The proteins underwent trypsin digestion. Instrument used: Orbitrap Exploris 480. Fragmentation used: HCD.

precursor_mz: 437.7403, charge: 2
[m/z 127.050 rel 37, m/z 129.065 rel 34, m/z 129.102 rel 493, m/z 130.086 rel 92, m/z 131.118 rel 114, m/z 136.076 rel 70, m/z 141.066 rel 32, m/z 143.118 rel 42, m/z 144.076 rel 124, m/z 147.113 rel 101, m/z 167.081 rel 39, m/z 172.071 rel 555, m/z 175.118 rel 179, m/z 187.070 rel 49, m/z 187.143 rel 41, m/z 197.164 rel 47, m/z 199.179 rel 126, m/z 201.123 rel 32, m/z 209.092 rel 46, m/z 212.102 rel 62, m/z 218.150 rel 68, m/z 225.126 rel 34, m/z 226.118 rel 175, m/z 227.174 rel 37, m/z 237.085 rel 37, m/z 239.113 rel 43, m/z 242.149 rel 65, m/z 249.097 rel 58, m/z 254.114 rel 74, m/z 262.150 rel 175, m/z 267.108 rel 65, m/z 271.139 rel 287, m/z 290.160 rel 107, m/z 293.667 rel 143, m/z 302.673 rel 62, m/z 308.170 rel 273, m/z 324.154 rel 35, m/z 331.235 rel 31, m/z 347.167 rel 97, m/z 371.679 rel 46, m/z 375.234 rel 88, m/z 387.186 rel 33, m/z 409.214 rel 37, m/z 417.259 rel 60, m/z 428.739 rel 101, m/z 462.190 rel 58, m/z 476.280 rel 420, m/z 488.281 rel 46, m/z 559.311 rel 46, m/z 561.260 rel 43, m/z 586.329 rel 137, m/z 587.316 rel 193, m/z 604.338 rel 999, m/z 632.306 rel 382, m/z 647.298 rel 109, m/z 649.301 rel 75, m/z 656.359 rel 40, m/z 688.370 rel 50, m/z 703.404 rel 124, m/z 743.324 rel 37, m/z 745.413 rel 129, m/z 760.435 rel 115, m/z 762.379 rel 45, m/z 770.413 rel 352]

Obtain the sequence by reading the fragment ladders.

From precursor m/z 437.7403 and charge 2+, the neutral mass comes to 873.466 Da.

y-ion ladder, read starting at the C-terminus, from H2O plus a proton (19.018):
y1 175.118: +156.100 = R
y2 262.150: +87.032 = S
y3 375.234: +113.084 = L/I
y4 476.280: +101.046 = T
y5 604.338: +128.058 = Q
y6 703.404: +99.066 = V
y7 760.435: +57.031 = G
Remaining mass between the last y ion and MH+: 114.04 = N

b ladder (N-terminus first), start = proton (1.007):
b2 172.071: +171.064 = a gap, perhaps G + N
b3 271.139: +99.068 = V

Matched to NGVQTISR, 873.467 Da calc. Telling L from I takes more than these masses.

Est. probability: 99%
Peak labels:
ion	m/z
y1 +R	175.118
y2 +S	262.150
y3 +I	375.234
y4 +T	476.280
y5 +Q	604.338
y5^2	302.673
y6 +V	703.404
y7 +G	760.435
b2 +NG	172.071
b3 +V	271.139
y5-18	586.329
y5-17	587.316
y5-18^2	293.667
b3-17	254.114
a2	144.076
internal-IS	201.123